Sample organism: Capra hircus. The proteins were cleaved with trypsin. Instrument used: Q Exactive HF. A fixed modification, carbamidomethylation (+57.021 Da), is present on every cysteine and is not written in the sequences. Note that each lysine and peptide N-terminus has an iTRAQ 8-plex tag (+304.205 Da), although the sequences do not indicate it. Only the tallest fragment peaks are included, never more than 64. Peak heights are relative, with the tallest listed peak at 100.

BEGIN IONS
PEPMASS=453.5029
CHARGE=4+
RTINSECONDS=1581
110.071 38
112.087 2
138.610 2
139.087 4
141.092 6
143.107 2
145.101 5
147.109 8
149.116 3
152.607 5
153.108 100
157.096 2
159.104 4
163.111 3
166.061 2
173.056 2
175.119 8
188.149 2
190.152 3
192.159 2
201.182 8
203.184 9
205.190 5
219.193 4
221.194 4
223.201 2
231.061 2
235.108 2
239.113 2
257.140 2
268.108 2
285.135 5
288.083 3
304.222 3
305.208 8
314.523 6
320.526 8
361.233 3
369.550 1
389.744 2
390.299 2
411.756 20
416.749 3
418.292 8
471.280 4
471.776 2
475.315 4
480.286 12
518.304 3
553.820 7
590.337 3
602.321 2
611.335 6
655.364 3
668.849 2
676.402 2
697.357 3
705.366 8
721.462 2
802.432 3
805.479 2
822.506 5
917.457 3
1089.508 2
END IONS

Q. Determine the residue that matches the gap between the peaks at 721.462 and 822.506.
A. Difference 101.044, in line with threonine (T) (residue mass 101.048).

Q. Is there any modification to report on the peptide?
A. Yes, it carries deamidation on N3.

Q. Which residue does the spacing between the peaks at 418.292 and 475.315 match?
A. Measured gap 57.023 versus residue mass 57.021: a match to glycine (G).

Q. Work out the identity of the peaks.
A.
175.12	y1
721.46	y3
361.23	y3^2
822.51	y4
411.76	y4^2
480.29	y5^2
320.53	y5^3
553.82	y6^2
369.55	y6^3
611.34	y7^2
668.85	y8^2
697.36	y9^2
418.29	b1
475.32	b2
590.34	b3
705.37	b4
805.48	y4-NH3
471.28	y5-H2O^2
471.78	y5-NH3^2
602.32	y7-H2O^2
390.30	a1
288.08	internal GN[Deamidated]D
110.07	immonium H
112.09	immonium R-NH3

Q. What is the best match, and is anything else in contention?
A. LGN[Deamidated]DFHTNKR
How sure: 99%

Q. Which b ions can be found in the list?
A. b1, b2, b3 and b4.

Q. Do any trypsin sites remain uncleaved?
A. Count: 1. Location: after K9.

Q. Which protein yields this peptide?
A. Small ribosomal subunit protein eS17 (A0A8C2SI23), residues 59 to 68; the same sequence is also encoded elsewhere (other genes: 1).